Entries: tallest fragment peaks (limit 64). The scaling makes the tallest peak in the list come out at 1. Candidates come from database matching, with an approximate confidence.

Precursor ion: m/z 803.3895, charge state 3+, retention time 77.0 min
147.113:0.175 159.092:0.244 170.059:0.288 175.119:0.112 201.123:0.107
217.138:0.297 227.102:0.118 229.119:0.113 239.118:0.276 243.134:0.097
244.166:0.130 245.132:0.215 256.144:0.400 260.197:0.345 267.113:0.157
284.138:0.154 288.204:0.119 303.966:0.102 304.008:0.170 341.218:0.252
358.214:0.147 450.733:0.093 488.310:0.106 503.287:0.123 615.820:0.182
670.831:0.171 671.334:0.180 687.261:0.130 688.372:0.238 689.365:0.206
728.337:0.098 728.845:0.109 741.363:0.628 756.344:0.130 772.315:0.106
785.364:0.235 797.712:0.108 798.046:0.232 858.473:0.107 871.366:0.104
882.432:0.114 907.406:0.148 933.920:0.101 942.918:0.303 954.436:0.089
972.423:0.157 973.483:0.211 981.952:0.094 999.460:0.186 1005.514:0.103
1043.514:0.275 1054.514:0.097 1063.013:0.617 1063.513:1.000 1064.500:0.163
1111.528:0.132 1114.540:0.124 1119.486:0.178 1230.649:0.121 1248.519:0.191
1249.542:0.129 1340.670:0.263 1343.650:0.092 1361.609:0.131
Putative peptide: WPPEDDISKPEAPEDVDLDLK
Estimated probability: 90%
Other candidates: none
PTMs: none; Calculated monoisotopic mass: 2407.1431 Da; Share of listed intensity explained: 42%; Backbone bonds with an ion: 7 of 20; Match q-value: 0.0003; Protein: LIM domain and actin binding 1 (LIMA1, A0A3Q1MSV9); Residues: 608-628; Species: Bos taurus; Precursor neutral mass: 2407.147 Da; Order not fixed by the main ion series: P3-K9, P10-A12, P13-D17, L18-D19
Fragment assignments:
m/z 147.113: y1
m/z 159.092: imm. W
m/z 256.144: a2
m/z 260.197: y2
m/z 284.138: b2
m/z 488.310: y4
m/z 670.831: y12^2
m/z 671.334: y12^2 13C
m/z 741.363: y20^3
m/z 797.712: p-NH3^3
m/z 798.046: p-NH3^3 13C
m/z 1043.514: y9
m/z 1054.514: y19-NH3^2
m/z 1063.013: y19^2
m/z 1063.513: y19^2 13C
m/z 1111.528: y20^2
m/z 1340.670: y12

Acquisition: In terms of species, the sample is from Bos taurus. Sample details: material: testes parenchyma. Digested with trypsin. Acquisition: HCD on Q Exactive.